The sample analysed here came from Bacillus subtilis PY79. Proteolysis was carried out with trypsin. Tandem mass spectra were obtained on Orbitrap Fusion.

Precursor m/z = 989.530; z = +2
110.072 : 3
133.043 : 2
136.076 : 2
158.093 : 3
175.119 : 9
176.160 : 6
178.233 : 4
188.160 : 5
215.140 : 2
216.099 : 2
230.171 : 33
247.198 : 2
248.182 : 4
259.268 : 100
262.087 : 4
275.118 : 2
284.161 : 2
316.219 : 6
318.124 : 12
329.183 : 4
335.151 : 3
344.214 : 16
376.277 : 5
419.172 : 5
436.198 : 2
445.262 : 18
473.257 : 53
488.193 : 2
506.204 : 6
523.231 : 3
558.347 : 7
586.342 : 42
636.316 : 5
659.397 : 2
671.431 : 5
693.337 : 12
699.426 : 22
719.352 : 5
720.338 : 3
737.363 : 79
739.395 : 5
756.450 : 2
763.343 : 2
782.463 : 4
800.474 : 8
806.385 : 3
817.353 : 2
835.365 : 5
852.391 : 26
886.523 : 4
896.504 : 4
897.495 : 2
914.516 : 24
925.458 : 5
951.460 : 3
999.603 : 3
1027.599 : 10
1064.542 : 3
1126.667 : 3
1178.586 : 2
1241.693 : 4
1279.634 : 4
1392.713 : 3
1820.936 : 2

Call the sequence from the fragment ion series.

Taking the precursor at m/z 989.530 with its charge of 2+, we get a neutral mass of 1977.045 Da.

y ladder as read from the C-terminus, with water plus a proton (19.018) as the base:
y1 175.119: +156.101 = R
y2 335.151: +160.032 = C(+57.02)
y3 436.198: +101.047 = T
y4 523.231: +87.033 = S
y5 636.316: +113.085 = L/I
y6 737.363: +101.047 = T
y7 852.391: +115.028 = a mass that would fit D
y8 951.460: +99.069 = V
y9 1064.542: +113.082 = L/I
y10 1178.586: +114.044 = N
y11 1279.634: +101.048 = T
y12 1392.713: +113.079 = L/I
Whole peptide (MH+) minus the last y ion: 585.34 = a stretch that the mass alone does not identify

In the b series, reading runs from the N-terminus and begins at a proton (1.007):
b1 344.214: +343.207 = N with the terminal +229.16
b2 473.257: +129.043 = E
b3 586.342: +113.085 = L/I
b4 699.426: +113.084 = L/I
b5 800.474: +101.048 = T
b6 914.516: +114.042 = N
b7 1027.599: +113.083 = L/I
b8 1126.667: +99.068 = V
b9 1241.693: +115.026 = a mass that would fit D

Partial sequence: (tmt)-NELLTNLV<115.026>TLSTC(cam)R. Leu and Ile weigh the same, so both are written L.

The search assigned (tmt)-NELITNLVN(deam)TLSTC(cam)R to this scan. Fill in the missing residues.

N(deam) accounts for the 115.026 gap (calc. 115.027).
Total: 1977.040 Da calculated, 1977.045 Da from the precursor.

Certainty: 0.99
Fragment assignments: 133.04 (immonium C(cam)), 158.09 (y1-NH3), 175.12 (y1), 215.14 (int IT), 216.10 (int TN), 230.17 (intact tag), 262.09 (int TC(cam)), 316.22 (a1), 318.12 (y2-NH3), 329.18 (int ITN), 335.15 (y2), 344.21 (b1), 419.17 (y3-NH3), 436.20 (y3), 445.26 (a2), 473.26 (b2), 506.20 (y4-NH3), 523.23 (y4), 558.35 (a3), 586.34 (b3), 636.32 (y5), 671.43 (a4), 699.43 (b4), 719.35 (y6-H2O), 720.34 (y6-NH3), 737.36 (y6), 782.46 (b5-H2O), 800.47 (b5), 835.37 (y7-NH3), 852.39 (y7), 886.52 (a6), 896.50 (b6-H2O), 897.50 (b6-NH3), 914.52 (b6), 951.46 (y8), 999.60 (a7), 1027.60 (b7), 1064.54 (y9), 1126.67 (b8), 1178.59 (y10), 1241.69 (b9), 1279.63 (y11), 1392.71 (y12)